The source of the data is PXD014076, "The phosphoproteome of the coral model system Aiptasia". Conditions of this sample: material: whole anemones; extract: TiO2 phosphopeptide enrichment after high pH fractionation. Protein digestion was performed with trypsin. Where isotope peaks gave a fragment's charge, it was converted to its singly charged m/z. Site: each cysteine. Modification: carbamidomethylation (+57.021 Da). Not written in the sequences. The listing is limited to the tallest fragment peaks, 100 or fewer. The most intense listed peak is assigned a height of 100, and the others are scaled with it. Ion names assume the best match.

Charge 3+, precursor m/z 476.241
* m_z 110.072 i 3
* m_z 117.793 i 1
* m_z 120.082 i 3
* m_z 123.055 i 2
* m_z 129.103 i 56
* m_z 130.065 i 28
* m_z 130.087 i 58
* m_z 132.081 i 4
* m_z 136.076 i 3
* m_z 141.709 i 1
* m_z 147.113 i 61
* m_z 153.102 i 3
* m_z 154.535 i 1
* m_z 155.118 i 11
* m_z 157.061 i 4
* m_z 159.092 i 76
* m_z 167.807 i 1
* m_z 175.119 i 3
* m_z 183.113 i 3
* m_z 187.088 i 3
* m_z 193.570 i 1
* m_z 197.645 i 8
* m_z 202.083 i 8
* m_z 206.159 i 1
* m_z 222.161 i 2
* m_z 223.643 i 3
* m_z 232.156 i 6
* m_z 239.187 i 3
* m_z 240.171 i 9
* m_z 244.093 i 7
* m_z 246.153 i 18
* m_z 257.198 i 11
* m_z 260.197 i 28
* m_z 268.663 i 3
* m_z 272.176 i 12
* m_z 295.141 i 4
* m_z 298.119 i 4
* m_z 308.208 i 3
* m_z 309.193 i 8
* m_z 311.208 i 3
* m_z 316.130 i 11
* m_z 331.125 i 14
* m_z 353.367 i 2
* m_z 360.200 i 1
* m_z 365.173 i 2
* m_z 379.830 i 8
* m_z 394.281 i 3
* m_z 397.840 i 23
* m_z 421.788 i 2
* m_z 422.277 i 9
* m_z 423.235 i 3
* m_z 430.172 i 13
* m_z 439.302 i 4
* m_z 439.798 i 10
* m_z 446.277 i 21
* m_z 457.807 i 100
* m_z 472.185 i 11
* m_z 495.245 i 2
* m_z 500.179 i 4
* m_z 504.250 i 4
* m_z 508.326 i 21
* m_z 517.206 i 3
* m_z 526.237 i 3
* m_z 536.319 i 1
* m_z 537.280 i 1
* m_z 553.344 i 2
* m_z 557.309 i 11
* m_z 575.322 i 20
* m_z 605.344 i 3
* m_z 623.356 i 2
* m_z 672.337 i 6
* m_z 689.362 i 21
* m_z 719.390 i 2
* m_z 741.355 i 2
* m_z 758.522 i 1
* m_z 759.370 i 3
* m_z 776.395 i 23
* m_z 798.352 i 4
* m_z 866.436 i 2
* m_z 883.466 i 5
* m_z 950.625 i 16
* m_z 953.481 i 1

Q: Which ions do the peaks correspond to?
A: 147.113 is y1 +K; 260.197 is y2 +I; 446.277 is y3 +W; 223.643 is y3++; 575.322 is y4 +E; 689.362 is y5 +N; 776.395 is y6 +S; 257.198 is b2 +KK; 129.103 is b2++; 537.280 is b4 +S(ph)L; 130.087 is y1-NH3; 557.309 is y4-H2O; 672.337 is y5-NH3; 759.370 is y6-NH3; 239.187 is b2-H2O; 240.171 is b2-NH3; 439.302 is b4-H3PO4; 553.344 is b5-H3PO4; 883.466 is b8-H3PO4; 202.083 is int NS; 244.093 is int NE; 298.119 is int EW-H2O; 316.130 is int EW; 331.125 is int SNE; 430.172 is int NEW; 517.206 is int SNEW; 159.092 is Imm-W

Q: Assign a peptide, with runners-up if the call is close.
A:
- KKS(ph)LNSNEWIK [near certain, 99%]

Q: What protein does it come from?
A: Uncharacterized protein (A0A913XIE3), residues 680 to 690 (not unique: other genes encoding it, 2).

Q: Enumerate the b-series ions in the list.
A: b2 and b4.

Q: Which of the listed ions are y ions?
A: y1, y2, y3, y4, y5 and y6.